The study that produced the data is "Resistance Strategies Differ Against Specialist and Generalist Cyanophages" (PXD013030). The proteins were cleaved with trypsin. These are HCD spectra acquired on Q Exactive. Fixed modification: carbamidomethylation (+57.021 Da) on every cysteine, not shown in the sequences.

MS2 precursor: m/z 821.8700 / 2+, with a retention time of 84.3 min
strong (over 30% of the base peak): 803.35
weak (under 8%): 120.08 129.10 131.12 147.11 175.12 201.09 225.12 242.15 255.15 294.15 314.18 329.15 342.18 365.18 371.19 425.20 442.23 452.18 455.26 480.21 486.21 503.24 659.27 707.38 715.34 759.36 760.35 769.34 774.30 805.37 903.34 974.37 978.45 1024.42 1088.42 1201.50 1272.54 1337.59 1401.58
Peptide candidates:
  LQEAINAEDYDAM(+31.99)K - 85%
Calculated monoisotopic mass: 1641.7192 Da
Error: +3.8 ppm
Measured neutral mass: 1641.725 Da
Identified fragments: 129.10 is y1-H2O, 147.11 is y1, 225.12 is b2-NH3, 242.15 is b2, 329.15 is internal QEA, 371.19 is b3, 425.20 is b4-NH3, 442.23 is b4, 659.27 is y5, 774.30 is y6, 903.34 is y7, 974.37 is y8, 1088.42 is y9, 1201.50 is y10, 1272.54 is y11, 1401.58 is y12